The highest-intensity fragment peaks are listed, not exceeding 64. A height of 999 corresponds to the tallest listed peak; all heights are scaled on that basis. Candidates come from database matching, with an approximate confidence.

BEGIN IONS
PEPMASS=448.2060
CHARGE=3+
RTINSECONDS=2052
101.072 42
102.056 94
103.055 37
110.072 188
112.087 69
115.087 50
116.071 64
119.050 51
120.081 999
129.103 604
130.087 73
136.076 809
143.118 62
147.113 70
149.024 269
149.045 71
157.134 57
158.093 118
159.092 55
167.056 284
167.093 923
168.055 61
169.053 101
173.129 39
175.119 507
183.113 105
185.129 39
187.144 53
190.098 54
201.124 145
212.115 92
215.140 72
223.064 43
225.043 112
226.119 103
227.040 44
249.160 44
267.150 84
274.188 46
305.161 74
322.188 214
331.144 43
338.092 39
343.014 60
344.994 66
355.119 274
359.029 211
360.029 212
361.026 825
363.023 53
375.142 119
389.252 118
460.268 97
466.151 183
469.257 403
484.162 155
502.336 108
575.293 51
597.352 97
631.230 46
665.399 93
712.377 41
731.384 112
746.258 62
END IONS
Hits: {"(cam)-HC(cam)EFDKFFR": 0.50, "H(cam)C(cam)EFDKFFR": 0.40}
These differ only in where the modification sits.
Fragment annotation for the first candidate: F immonium = 120.081 | a1 = 167.093 | y1 = 175.119 | y3 = 469.257 | b2 = 355.119 | y2 = 322.188 | H immonium = 110.072 | b3-H2O = 466.151 | b3 = 484.162 | y1-NH3 = 158.093 | y4 = 597.352 | E immonium = 102.056 | y2-NH3 = 305.161 | R-NH3 immonium = 112.087 | b5 = 746.258 | b4 = 631.230 | y5 = 712.377

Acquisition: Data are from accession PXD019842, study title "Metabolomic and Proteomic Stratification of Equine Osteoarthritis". The origin of the sample is Equus caballus. Conditions of this sample: material: synovial fluid; extract: native (no depletion). Enzyme used for proteolysis: trypsin. Acquisition instrument: Q Exactive.